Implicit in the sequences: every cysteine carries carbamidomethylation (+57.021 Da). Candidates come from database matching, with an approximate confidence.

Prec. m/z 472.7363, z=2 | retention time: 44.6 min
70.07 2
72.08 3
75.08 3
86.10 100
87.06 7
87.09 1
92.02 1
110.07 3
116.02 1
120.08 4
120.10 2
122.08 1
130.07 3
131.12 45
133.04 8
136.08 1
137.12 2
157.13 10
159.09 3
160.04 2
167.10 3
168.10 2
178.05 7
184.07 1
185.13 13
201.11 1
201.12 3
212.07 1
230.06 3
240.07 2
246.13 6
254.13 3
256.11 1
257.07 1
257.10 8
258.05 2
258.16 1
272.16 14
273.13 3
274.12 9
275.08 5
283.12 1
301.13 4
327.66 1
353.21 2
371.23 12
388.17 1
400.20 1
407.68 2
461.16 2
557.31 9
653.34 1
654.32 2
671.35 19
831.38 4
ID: LCNWVSR(+10.01)
Reliability: almost certain, 99%
Chemical formula: C34[13C]6H63N9[15N]4O11S
Monoisotopic mass: 943.4573 Da
Error: +0.7 ppm
From protein: Eukaryotic translation initiation factor 4 gamma 3 (EIF4G3, O43432)
Residues: 981-987
Precursor neutral mass: 943.458 Da
Order not fixed by the main ion series: none
Annotation:
- 72.08: imm V
- 86.10: imm L/I
- 87.06: imm N
- 133.04: imm C(cam)
- 159.09: imm W
- 168.10: y1-NH3
- 185.13: y1
- 246.13: a2
- 256.11: b2-H2O
- 272.16: y2
- 273.13: internal NW-CO
- 274.12: b2
- 275.08: internal CN
- 301.13: internal NW
- 327.66: y5-NH3²⁺
- 371.23: y3
- 388.17: b3
- 400.20: internal NWV
- 407.68: y6-NH3²⁺
- 461.16: internal CNW
- 557.31: y4
- 653.34: y5-H2O
- 654.32: y5-NH3
- 671.35: y5
- 831.38: y6

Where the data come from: Organism of origin: Homo sapiens. Sample details: strain: HEK293; material: cells; extract: streptavidin pulldown; silac mix: light naive cells vs heavy SBP-tagged eIF4A1-expressing cells. The peptides result from digestion with trypsin. Measured on Q Exactive.